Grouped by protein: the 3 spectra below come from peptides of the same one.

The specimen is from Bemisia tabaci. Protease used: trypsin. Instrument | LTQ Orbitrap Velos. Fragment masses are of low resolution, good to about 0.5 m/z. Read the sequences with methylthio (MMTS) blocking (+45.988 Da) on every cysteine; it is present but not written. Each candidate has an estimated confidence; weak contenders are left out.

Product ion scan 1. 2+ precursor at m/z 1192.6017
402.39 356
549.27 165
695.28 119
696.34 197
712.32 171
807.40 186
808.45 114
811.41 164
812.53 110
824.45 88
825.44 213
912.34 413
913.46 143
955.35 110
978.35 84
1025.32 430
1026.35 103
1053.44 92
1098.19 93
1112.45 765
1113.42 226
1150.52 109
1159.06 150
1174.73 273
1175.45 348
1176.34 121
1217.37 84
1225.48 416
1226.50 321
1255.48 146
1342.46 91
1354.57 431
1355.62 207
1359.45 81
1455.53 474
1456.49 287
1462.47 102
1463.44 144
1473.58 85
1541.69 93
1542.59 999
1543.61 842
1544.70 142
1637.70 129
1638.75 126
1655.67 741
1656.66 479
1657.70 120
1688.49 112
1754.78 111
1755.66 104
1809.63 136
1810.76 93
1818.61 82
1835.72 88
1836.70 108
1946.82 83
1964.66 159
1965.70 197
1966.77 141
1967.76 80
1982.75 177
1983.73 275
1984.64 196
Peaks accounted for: 549.27 [y_5] | 696.34 [y_6] | 811.41 [y_7] | 812.53 [y_7 isotope] | 912.34 [y_8] | 913.46 [y_8 isotope] | 1025.32 [y_9] | 1026.35 [y_9 isotope] | 1112.45 [y_10] | 1113.42 [y_10 isotope] | 1225.48 [y_11] | 1226.50 [y_11 isotope] | 1255.48 [b_11-NH3] | 1342.46 [b_12-NH3] | 1354.57 [y_12] | 1355.62 [y_12 isotope] | 1359.45 [b_12] | 1455.53 [y_13] | 1456.49 [y_13 isotope] | 1542.59 [y_14] | 1543.61 [y_14 isotope] | 1637.70 [y_15-H2O] | 1638.75 [y_15-H2O isotope] | 1655.67 [y_15] | 1656.66 [y_15 isotope] | 1754.78 [y_16] | 1755.66 [y_16 isotope] | 1818.61 [b_16-NH3] | 1835.72 [b_16] | 1836.70 [b_16 isotope] | 1982.75 [b_17]
Peptide: WNTNNVLSTELSLTDFFPGTK (confidence 90%)

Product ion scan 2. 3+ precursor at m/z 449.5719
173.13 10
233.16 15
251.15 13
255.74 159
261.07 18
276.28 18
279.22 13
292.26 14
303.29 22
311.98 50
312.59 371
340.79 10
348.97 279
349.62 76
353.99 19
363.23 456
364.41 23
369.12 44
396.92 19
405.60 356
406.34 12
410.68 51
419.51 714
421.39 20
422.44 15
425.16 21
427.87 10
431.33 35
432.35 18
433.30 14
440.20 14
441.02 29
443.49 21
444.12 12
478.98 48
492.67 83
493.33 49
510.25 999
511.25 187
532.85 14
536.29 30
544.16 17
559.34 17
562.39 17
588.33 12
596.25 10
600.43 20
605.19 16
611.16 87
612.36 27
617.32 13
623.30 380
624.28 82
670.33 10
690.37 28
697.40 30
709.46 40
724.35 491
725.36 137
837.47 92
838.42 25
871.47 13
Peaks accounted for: 255.74 [y_4++] | 303.29 [y_5-H2O++] | 312.59 [y_5++] | 363.23 [y_3 or a_3] | 419.51 [b_7++] | 478.98 [y_8++] | 492.67 [b_8++] | 510.25 [y_4] | 511.25 [y_4 isotope] | 600.43 [y_10++] | 611.16 [b_5] | 612.36 [b_5 isotope] | 623.30 [y_5] | 624.28 [y_5 isotope] | 724.35 [b_6] | 725.36 [b_6 isotope] | 837.47 [b_7] | 838.42 [b_7 isotope]
Peptide: FKDYGLLFSEK (confidence 99%)

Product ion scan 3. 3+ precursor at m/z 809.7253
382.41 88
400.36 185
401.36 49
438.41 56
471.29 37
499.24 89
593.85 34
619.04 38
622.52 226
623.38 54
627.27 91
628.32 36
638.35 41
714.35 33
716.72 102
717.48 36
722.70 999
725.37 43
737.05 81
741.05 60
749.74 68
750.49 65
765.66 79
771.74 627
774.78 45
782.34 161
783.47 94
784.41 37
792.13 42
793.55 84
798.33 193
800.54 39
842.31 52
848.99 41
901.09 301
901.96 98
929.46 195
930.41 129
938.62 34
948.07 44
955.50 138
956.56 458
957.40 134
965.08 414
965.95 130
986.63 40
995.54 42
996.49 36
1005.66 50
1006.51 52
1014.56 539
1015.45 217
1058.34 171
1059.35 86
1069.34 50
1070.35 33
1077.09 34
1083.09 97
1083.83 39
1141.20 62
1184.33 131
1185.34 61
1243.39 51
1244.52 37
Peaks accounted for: 400.36 [b_3] | 401.36 [b_3 isotope] | 438.41 [y_3] | 499.24 [b_4] | 593.85 [y_10++] | 622.52 [y_11++] | 627.27 [b_5] | 628.32 [b_5 isotope] | 638.35 [y_5] | 714.35 [b_6] | 722.70 [y_19+++] | 725.37 [y_6] | 737.05 [y_13++] | 749.74 [b_13++] | 771.74 [y_20+++] | 782.34 [y_7] | 783.47 [y_7 isotope] | 793.55 [y_14++] | 842.31 [b_7] | 901.09 [y_16++] | 929.46 [y_8] | 930.41 [y_8 isotope] | 955.50 [b_8] | 965.08 [y_17++] | 995.54 [b_18++] | 1014.56 [y_18++] | 1058.34 [y_9] | 1059.35 [y_9 isotope] | 1069.34 [b_9] | 1070.35 [b_9 isotope] | 1077.09 [b_19++] | 1083.09 [y_19++] | 1141.20 [b_20++] | 1184.33 [b_10] | 1185.34 [b_10 isotope]
Peptide: DFHVQSQINDGKEFGSSIYQK (confidence 99%)

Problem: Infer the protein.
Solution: Voltage-dependent anion-selective channel (BEMITA_LOCUS10829, A0A9P0G139).

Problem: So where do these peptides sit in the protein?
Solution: FKDYGLLFSEK (72-82), WNTNNVLSTELSLTDFFPGTK (83-103), DFHVQSQINDGKEFGSSIYQK (184-204).

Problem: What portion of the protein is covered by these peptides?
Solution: 53 out of 290 residues (18%).